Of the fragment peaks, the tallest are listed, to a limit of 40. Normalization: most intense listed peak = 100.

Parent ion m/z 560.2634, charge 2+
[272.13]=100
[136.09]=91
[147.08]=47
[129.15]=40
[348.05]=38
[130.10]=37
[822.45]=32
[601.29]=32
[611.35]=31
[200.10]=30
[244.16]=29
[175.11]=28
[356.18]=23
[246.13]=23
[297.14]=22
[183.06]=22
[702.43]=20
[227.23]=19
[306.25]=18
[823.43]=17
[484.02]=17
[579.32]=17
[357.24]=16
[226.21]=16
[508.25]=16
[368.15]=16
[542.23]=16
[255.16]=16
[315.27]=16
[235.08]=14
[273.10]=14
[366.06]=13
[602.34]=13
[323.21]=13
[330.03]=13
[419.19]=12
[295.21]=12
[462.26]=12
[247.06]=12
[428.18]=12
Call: AQAS(ph)APAQAPK
Conf.: firm
Next best: -
Formula: C44H75N14O18P
Precursor error: +0.1 ppm
Explained intensity: 38%
Bond coverage: 5 of 10
From protein: Large ribosomal subunit protein eL29 (Rpl29, P47915)
Position in protein: 135-145
Organism: Mus musculus
Order taken from the database: A1-Q2, A3-A5, P6-Q8
Assignments: 129.15 y1-H2O | 147.08 y1 | 183.06 b2-NH3 | 200.10 b2 | 226.21 y2-H2O | 227.23 y2-NH3 | 244.16 y2 | 297.14 y3-H2O | 306.25 y6 2+ | 315.27 y3 | 508.25 b6-H3PO4 | 579.32 b7-H3PO4 | 611.35 y6 | 822.45 y9-H3PO4 | 823.43 y9-H3PO4 isotope

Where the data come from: Biological source: Mus musculus. Source instrument: Orbitrap Fusion Lumos. Fragment m/z values are accurate only to about 0.5.